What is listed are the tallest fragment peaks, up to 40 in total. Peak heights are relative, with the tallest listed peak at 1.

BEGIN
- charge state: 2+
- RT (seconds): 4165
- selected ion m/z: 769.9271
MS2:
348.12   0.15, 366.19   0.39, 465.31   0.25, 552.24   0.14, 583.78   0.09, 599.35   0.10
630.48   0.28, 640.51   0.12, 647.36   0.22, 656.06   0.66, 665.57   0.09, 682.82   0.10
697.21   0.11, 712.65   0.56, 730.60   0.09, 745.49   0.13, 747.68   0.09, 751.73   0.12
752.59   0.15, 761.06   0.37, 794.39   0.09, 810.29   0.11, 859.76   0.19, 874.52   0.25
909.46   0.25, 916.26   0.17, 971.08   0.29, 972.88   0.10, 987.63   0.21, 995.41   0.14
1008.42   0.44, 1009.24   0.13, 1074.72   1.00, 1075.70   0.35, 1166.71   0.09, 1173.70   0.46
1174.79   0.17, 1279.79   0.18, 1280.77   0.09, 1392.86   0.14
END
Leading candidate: DLHVSIEDKEILK
Probability correct: 0.99
Other contenders: n/a
Mods: none | Formula: C68H115N17O23 | Mass error: +2.9 ppm | Share of listed intensity explained: 73% | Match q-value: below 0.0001 | Taxon: Staphylococcus aureus | Observed mass: 1537.840 Da | Stretches of unproven order: K9-E10
Peak annotations: [(348.12, "b3-H2O"), (366.19, "b3"), (465.31, "b4"), (552.24, "b5"), (630.48, "y5"), (640.51, "b11++"), (647.36, "b6-H2O"), (656.06, "y11++"), (665.57, "b6"), (712.65, "y12++"), (745.49, "y6"), (761.06, "parent-H2O++"), (794.39, "b7"), (874.52, "y7"), (909.46, "b8"), (987.63, "y8"), (1074.72, "y9"), (1075.70, "y9 M+1"), (1166.71, "b10"), (1173.70, "y10"), (1174.79, "y10 M+1"), (1279.79, "b11"), (1280.77, "b11 M+1"), (1392.86, "b12")]

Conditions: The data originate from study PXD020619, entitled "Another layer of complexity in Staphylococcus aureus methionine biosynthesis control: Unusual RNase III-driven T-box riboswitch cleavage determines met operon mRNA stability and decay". This one is from Staphylococcus aureus subsp. aureus str. Newman. Enzyme: trypsin. Precursors were fragmented using CID. Fragments were measured at unit resolution, so match them within 0.5 m/z.